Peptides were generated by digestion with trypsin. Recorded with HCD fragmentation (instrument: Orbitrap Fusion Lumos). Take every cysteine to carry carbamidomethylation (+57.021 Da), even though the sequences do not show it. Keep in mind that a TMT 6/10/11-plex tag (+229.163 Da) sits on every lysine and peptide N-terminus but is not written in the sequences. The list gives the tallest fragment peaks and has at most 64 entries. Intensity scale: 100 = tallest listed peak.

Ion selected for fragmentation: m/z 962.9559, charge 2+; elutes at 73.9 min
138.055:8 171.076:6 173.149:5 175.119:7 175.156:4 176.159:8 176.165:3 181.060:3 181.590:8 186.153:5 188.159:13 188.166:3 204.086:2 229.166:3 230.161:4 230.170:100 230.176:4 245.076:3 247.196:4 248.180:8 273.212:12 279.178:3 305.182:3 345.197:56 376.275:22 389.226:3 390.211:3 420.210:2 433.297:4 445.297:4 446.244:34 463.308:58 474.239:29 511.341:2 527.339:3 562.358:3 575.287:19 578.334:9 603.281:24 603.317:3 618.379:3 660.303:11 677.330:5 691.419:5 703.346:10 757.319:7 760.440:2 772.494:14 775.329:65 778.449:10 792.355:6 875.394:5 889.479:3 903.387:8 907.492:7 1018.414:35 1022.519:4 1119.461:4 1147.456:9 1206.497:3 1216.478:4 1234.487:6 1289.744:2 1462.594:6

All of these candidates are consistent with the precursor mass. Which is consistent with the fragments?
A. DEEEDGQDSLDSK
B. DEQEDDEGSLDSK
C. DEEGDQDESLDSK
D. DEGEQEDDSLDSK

The answer is C, DEEGDQDESLDSK. b and y ions that find a matching peak: 11 for A, 10 for B, 17 for C and 11 for D.

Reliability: 99%
Fragment matches:
intact tag: 230.17
internal DE: 245.08
b1: 345.20
y1: 376.28
y2-H2O: 445.30
a2: 446.24
y2: 463.31
b2: 474.24
a3: 575.29
y3: 578.33
b3: 603.28
b4: 660.30
y4: 691.42
b5-H2O: 757.32
y5-H2O: 760.44
b5: 775.33
y5: 778.45
a6: 875.39
y6-H2O: 889.48
b6: 903.39
y6: 907.49
b7: 1018.41
y7: 1022.52
a8: 1119.46
b8: 1147.46
a9: 1206.50
b9-H2O: 1216.48
b9: 1234.49
b11: 1462.59